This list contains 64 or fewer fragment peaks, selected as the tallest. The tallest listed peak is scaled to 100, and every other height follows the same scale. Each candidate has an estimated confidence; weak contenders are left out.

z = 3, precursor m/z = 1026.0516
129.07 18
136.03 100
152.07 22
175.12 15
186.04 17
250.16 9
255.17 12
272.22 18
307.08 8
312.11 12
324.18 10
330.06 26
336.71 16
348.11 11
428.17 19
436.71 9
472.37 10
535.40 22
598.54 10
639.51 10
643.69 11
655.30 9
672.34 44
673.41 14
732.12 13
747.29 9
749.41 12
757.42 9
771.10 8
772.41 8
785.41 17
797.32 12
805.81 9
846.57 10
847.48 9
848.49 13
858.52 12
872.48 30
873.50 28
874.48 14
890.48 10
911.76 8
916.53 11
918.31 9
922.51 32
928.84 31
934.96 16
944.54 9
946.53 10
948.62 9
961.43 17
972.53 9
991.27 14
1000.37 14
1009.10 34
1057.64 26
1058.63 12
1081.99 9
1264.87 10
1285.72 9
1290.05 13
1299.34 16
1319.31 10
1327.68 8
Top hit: KGS[Phospho]S[Phospho]S[Phospho]EEDEREDSDLDNASIHSSSVR
Match probability: 0.75
Other contenders: KGS[Phospho]S[Phospho]SEEDEREDS[Phospho]DLDNASIHSSSVR (prob. 0.10); KGS[Phospho]SS[Phospho]EEDEREDS[Phospho]DLDNASIHSSSVR (prob. 0.10)
The doubt is over which residue is modified.
Protein match: Chromodomain-helicase-DNA-binding protein 5 (Chd5, A2A8L1) | Position in protein: 289-314 | Species: Mus musculus
Annotation (best match): 175.12: y1; 535.40: y5; 672.34: y6; 336.71: y6++; 785.41: y7; 872.48: y8; 436.71: y8++; 472.37: y9++; 1057.64: y10; 1285.72: y12; 944.54: y17++; 1009.10: y18++; 186.04: b2; 655.30: y6-NH3; 255.17: b3-H3PO4; 961.43: b16-H3PO4++; 673.41: y6 13C; 1058.63: y10 13C

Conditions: The sample was prepared from Mus musculus. The mass spectrometer used for acquisition was Orbitrap Fusion Lumos. The fragment scans are low resolution (about ±0.5 m/z).